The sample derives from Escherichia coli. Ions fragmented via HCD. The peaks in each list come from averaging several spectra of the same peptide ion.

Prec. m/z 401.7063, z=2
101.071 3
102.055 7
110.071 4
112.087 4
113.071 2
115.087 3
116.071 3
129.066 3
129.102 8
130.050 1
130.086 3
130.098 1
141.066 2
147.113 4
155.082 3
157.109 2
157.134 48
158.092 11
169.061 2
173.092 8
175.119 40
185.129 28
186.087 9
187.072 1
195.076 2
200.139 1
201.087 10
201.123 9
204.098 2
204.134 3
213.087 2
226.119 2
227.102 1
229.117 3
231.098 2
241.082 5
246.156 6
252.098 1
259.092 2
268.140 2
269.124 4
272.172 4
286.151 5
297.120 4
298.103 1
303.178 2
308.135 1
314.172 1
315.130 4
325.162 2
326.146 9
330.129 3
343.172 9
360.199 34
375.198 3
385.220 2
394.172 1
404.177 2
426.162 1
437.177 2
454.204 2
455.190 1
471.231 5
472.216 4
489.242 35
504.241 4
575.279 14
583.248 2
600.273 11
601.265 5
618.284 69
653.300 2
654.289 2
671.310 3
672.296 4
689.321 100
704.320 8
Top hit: IAEEGQR
Match confidence: 0.99
Modifications: none
Formula: C32H55N11O13
Bond coverage: 6 of 6
From protein: PTS system glucose-specific EIIA component (crr, P69783)
Organism: Escherichia coli
Identified fragments: 175.12 = y1, 303.18 = y2, 360.20 = y3, 489.24 = y4, 618.28 = y5, 689.32 = y6, 185.13 = b2, 314.17 = b3, 157.11 = y1-H2O, 158.09 = y1-NH3, 286.15 = y2-NH3, 343.17 = y3-NH3, 471.23 = y4-H2O, 472.22 = y4-NH3, 600.27 = y5-H2O, 671.31 = y6-H2O, 672.30 = y6-NH3, 157.13 = a2, 169.06 = internal EG-H2O, 173.09 = internal AE-CO, 186.09 = internal GQ, 187.07 = internal EG, 201.09 = internal AE, 231.10 = internal EE-CO, 241.08 = internal EE-H2O, 259.09 = internal EE, 297.12 = internal EGQ-H2O, 315.13 = internal EGQ, 330.13 = internal AEE, 101.07 = Q immonium, 102.06 = E immonium, 112.09 = R-NH3 immonium